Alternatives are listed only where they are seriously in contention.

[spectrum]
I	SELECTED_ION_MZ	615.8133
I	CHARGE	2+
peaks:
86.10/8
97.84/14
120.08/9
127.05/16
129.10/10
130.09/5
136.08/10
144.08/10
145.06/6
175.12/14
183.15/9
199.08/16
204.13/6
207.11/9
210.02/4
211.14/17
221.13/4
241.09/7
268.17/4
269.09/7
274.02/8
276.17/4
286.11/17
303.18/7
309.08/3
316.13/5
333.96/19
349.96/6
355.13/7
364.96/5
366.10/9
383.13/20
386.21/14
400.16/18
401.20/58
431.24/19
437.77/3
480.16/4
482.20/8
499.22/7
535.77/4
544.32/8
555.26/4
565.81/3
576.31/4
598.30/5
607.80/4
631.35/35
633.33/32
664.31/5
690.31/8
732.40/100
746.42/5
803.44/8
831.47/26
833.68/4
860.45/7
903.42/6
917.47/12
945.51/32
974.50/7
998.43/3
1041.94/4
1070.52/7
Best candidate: (+57.02)-NNNVTSIQQR
Confidence: low, 60%
Observed mass: 1229.612 Da
Ions assigned: 86.10 -> immonium L/I | 144.08 -> a(1) | 175.12 -> y(1) | 269.09 -> b(2)-NH3 | 286.11 -> b(2) | 303.18 -> y(2) | 383.13 -> b(3)-NH3 | 400.16 -> b(3) | 431.24 -> y(3) | 482.20 -> b(4)-NH3 | 499.22 -> b(4) | 544.32 -> y(4) | 631.35 -> y(5) | 732.40 -> y(6) | 831.47 -> y(7) | 945.51 -> y(8)

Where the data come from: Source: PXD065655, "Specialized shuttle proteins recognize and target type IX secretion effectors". Derived from Flavobacterium johnsoniae. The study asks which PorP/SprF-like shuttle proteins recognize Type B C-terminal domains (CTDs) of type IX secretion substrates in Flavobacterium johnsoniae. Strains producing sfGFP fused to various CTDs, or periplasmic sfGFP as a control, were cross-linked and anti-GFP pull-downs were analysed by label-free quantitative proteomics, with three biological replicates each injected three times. Enzymatic digestion was performed using trypsin. Measurements were performed with Q Exactive Plus as the instrument. Note that fragments of known charge are reported as if singly charged.